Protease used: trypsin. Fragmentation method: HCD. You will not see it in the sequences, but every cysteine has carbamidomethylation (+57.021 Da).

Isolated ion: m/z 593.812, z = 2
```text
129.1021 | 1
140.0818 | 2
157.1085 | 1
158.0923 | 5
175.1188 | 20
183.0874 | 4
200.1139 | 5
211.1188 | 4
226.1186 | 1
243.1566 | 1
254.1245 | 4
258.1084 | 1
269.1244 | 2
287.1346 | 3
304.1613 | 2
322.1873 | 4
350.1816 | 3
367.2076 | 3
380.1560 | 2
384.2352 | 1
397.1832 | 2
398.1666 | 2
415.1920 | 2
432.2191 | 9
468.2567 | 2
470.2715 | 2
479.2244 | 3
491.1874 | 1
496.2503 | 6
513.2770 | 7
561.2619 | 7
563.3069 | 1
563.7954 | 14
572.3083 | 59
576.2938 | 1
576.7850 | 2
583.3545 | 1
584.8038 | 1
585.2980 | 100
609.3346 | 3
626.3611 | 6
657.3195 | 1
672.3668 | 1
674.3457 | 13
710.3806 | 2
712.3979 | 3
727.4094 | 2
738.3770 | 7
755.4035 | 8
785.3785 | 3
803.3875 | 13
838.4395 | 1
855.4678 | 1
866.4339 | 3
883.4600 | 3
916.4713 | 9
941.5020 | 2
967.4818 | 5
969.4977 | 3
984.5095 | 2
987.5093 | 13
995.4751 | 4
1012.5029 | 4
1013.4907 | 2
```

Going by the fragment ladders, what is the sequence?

Since the precursor at m/z 593.812 has charge 2+, its neutral mass is 1185.609 Da.

y ions: C-terminus first, starting mass water plus a proton (19.018):
y1 175.1188: +156.1010 = R
y2 304.1613: +129.0425 = E
y3 432.2191: +128.0578 = Q
y4 561.2619: +129.0428 = E
y5 674.3457: +113.0838 = L/I
y6 803.3875: +129.0418 = E
y7 916.4713: +113.0838 = L/I
y8 987.5093: +71.0380 = A
Last y ion to MH+: 199.11 = a gap that may be A + Q (this step gives no order)

b ladder (N-terminus first), start = proton (1.007):
b 200.1139: +199.1066 = a gap that may be A + Q (this step gives no order)
b 384.2352: +184.1213 = a gap that may be A + L/I (this step gives no order)
b 513.2770: +129.0418 = E
b 626.3611: +113.0841 = L/I
b 755.4035: +129.0424 = E
b 883.4600: +128.0565 = Q
b 1012.5029: +129.0429 = E
Beyond the last b ion, up to the whole peptide (MH+, less water): 156.10 = R

That gives [199.1066 Da]ALELEQER; these steps do not settle the rest. L stands for leucine or isoleucine, which have the same mass.

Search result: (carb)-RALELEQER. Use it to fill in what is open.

199.1066 Da is (carb)-R, whose residues add up to 199.107.
Calculated mass 1185.610 Da; observed 1185.609 Da.

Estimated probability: 99%
Fragment annotation: y1 +R = 175.12, y2 +E = 304.16, y3 +Q = 432.22, y4 +E = 561.26, y5 +L = 674.35, y6 +E = 803.39, y7 +L = 916.47, y8 +A = 987.51, b1 +(carb)-R = 200.11, b3 +AL = 384.24, b4 +E = 513.28, b5 +L = 626.36, b6 +E = 755.40, b7 +Q = 883.46, b8 +E = 1012.50, y1-H2O = 157.11, y1-NH3 = 158.09, y2-NH3 = 287.13, y3-NH3 = 415.19, y5-NH3 = 657.32, y6-H2O = 785.38, y8-H2O = 969.50, b2-NH3 = 254.12, b3-NH3 = 367.21, b4-NH3 = 496.25, b5-NH3 = 609.33, b6-NH3 = 738.38, b7-NH3 = 866.43, b8-NH3 = 995.48, a2 = 243.16, a6 = 727.41, a7 = 855.47, a8 = 984.51, prec-H2O 2+ = 584.80, prec-NH3 2+ = 585.30, int(EQ) = 258.11